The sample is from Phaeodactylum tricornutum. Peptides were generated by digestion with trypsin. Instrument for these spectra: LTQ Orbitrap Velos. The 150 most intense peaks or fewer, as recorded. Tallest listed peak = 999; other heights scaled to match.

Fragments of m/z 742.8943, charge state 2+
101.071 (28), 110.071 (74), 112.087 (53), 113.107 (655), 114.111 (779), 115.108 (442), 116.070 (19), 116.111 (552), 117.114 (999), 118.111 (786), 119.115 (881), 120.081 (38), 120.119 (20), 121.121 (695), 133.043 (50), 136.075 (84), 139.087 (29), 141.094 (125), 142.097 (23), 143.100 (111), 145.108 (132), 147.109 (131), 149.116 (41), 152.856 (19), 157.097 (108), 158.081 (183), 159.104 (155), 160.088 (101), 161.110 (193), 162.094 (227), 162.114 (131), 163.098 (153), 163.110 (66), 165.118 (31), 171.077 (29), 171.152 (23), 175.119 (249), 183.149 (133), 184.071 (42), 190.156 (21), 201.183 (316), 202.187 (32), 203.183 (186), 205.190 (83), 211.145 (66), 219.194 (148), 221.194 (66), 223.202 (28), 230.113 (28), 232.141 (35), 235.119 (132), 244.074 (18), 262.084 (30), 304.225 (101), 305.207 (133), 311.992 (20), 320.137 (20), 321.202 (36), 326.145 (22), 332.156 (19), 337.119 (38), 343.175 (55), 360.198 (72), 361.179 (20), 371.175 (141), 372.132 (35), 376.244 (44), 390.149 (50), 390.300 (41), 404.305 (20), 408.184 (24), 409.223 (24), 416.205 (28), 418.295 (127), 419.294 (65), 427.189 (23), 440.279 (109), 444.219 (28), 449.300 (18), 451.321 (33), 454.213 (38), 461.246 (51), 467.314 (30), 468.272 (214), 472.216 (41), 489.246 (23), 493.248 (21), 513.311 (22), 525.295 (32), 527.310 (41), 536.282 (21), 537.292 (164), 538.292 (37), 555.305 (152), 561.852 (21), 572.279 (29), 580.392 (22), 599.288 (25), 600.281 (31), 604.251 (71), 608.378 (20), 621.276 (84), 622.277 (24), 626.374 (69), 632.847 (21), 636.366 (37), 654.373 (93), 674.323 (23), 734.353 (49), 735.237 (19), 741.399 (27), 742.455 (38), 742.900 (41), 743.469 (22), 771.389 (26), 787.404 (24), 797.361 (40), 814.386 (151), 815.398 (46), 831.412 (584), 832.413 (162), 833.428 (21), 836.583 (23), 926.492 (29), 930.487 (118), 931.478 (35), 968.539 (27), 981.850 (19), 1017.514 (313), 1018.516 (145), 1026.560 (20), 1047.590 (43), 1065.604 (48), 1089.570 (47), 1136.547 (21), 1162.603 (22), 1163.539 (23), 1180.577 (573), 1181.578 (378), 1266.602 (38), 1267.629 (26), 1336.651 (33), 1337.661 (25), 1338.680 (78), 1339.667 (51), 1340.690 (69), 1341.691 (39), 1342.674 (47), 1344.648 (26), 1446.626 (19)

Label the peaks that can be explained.
y1 +R	175.12
y2 +G	232.14
y3 +Q	360.20
y4 +T	461.25
y5 +C(cam)	621.28
y6 +I	734.35
y7 +P	831.41
y7++	416.21
y8 +V	930.49
y9 +S	1017.51
b1 +(itraq8)-Y	468.27
b2 +S	555.31
b3 +V	654.37
y3-NH3	343.18
y4-NH3	444.22
y5-NH3	604.25
y7-NH3	814.39
b2-H2O	537.29
b3-H2O	636.37
a1	440.28
a2	527.31
a3	626.37
internal-PIC(cam)	371.18
internal-PIC(cam)TQ	600.28
Imm-Q	101.07
Imm-R-NH3	112.09
Imm-C(cam)	133.04
Imm-Y	136.08
tag reporter	113.11
tag reporter	114.11
tag reporter	115.11
tag reporter	116.11
tag reporter	117.11
tag reporter	118.11
tag reporter	119.12
tag reporter	120.12
tag reporter	121.12
b2-H2O M+1	538.29
y5 M+1	622.28
y7 M+1	832.41
y9 M+1	1018.52

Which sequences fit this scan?
(itraq8)-YSVPIC(cam)TQGR (confidence 99%)

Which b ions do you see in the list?
b1, b2 and b3.

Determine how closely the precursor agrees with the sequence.
Against the calculated m/z of 742.8953, the error is -1.3 ppm.